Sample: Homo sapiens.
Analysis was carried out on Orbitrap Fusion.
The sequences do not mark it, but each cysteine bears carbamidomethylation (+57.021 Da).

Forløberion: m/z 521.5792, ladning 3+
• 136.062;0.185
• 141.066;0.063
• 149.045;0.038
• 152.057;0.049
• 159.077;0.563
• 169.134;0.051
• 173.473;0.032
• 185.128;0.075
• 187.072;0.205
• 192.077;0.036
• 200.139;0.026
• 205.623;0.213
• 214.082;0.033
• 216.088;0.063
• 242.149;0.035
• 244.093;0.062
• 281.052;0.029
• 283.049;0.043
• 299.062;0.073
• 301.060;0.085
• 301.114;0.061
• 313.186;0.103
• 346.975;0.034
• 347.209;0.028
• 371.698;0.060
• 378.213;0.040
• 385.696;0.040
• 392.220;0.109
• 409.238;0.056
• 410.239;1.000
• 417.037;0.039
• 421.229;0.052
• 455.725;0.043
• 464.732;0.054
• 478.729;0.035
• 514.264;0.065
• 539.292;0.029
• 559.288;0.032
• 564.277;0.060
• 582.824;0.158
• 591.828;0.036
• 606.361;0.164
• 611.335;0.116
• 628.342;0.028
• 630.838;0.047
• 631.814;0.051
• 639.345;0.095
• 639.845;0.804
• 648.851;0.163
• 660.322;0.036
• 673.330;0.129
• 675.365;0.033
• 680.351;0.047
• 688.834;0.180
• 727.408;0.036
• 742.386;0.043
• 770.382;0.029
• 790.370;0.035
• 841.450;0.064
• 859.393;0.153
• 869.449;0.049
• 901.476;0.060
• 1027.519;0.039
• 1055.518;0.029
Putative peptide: DAGGPR(+10.01)PES(+79.97)PVPAGR(+10.01) (prob. 0.99)
PTMs: a heavy SILAC label on R6, phosphorylation on S9 and a heavy SILAC label on R15; Formula: C49[13C]12H100N13[15N]8O24P; Calculated mass: 1561.7153 Da; Error: +0.3 ppm; Intensity explained: 65%; Backbone bonds with an ion: 10 of 14; From protein: Phosphatidylserine synthase 2 (PTDSS2, Q9BVG9); Protein's organism: Homo sapiens; Order taken from the database: D1-A2, P5-R6, P7-E8, P10-V11
Marked peaks: y4 410.239 | y13-98(2+) 639.845 | a2 159.077 | y4(2+) 205.623 | b2 187.072 | y13(2+) 688.834 | y6 606.361 | y11-98(2+) 582.824 | b9-98 859.393 | y12-98(2+) 611.335 | y3 313.186 | y1 185.128 | b3 244.093 | b4 301.114 | b6 564.277 | y9-98 901.476 | y11(2+) 631.814 | int(GGPR(+10.01)) 378.213 | y12(2+) 660.322 | y2 242.149 | b8 790.370 | b10-98(2+) 478.729 | b11-98 1055.518